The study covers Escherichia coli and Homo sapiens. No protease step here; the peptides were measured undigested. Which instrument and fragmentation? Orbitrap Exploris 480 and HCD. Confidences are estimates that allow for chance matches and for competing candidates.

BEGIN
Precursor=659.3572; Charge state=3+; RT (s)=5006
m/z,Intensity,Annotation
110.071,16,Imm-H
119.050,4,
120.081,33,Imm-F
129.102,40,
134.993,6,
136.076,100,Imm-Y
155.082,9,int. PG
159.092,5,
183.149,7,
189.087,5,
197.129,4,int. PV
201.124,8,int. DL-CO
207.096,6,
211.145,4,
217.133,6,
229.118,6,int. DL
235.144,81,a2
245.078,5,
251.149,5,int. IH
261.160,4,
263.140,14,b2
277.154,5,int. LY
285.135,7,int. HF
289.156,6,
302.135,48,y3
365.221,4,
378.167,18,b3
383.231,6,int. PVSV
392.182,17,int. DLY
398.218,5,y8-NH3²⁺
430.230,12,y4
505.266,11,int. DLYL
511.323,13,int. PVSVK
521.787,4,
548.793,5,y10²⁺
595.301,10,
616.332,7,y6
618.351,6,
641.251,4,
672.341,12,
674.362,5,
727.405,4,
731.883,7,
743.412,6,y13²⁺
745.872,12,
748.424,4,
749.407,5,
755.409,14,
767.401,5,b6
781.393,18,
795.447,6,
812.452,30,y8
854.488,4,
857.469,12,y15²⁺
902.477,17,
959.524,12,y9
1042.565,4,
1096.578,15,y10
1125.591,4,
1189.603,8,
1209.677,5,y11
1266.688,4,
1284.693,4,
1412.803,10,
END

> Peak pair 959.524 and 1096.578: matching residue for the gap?
The difference is 137.054, which corresponds to histidine (H), residue mass 137.059.

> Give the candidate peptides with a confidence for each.
* YVDLYLIHFPVSVKPGE, probability 0.99